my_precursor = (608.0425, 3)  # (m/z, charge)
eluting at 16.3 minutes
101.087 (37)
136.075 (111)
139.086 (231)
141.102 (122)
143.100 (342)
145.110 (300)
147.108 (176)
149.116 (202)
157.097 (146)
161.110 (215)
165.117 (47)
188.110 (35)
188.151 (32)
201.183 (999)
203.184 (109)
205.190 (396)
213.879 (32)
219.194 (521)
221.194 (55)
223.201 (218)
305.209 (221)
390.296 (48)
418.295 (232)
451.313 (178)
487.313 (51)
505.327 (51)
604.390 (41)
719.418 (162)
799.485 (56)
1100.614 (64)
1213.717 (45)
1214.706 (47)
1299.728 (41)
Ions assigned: 136.075: immonium Y, 305.209: cleaved tag, 390.296: a(1), 418.295: b(1), 451.313: y(1), 487.313: b(2)-H2O, 505.327: b(2), 604.390: b(3), 719.418: b(4)
Top candidate: [iTRAQ8plex]-LSVDYGK[iTRAQ8plex]K[iTRAQ8plex]
Est. probability: 99%
Could also be: none
PTMs: an iTRAQ 8-plex tag on the N-terminus, an iTRAQ 8-plex tag on K7 and an iTRAQ 8-plex tag on K8
Elemental formula: C62[13C]21H140N19[15N]3O22
Mass error: -3.9 ppm
Share of listed intensity explained: 20%

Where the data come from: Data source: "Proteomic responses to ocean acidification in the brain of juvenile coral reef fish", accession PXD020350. The sample originates from Acanthochromis polyacanthus. Sample conditions: material: whole brain; time: juvenile, 5 weeks old; extract: protein, tryptic peptides, SCX fractionated; mixed channels: control and elevated CO2 (short-term, long-term, inter-generational) for sensitive and tolerant parental phenotypes. The digestion used trypsin. For these measurements the instrument was Q Exactive HF.